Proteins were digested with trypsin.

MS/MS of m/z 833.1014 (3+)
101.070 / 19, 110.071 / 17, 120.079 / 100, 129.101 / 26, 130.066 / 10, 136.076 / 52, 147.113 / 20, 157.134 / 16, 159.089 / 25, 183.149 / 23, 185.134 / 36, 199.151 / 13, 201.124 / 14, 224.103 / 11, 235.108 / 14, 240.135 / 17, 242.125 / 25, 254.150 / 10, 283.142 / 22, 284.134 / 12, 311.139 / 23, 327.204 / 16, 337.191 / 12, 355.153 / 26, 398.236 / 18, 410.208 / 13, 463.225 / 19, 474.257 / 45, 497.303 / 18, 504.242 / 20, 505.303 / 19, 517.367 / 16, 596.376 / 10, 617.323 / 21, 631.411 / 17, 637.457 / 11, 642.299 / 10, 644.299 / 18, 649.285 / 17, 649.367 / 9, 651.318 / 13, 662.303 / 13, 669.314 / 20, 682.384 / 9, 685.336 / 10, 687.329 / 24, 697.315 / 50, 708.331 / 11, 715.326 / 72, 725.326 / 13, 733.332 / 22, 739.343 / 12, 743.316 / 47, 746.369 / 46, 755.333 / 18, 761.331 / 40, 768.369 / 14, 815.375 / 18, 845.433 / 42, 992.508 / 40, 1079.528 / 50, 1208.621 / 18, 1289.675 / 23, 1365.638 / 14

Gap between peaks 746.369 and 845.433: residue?
The gap is 99.064, which matches valine (V), residue mass 99.068.

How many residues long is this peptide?
Residue count: 23.

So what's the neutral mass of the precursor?
With 1.00728 as the proton mass, (m/z − 1.00728) × 3 = 2496.282 Da.

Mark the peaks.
{"101.070": "immonium Q", "120.079": "immonium F", "129.101": "a2", "130.066": "y2-NH3^2", "136.076": "immonium Y", "147.113": "y1", "327.204": "int QVV", "398.236": "b4", "497.303": "b5", "504.242": "y4", "596.376": "b6", "617.323": "y5", "746.369": "y6", "845.433": "y7", "992.508": "y8", "1079.528": "y9", "1208.621": "b12", "1289.675": "y11"}

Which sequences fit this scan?
  VGLQVVAYSSFGPLSFVELNNEK (prob. 99%)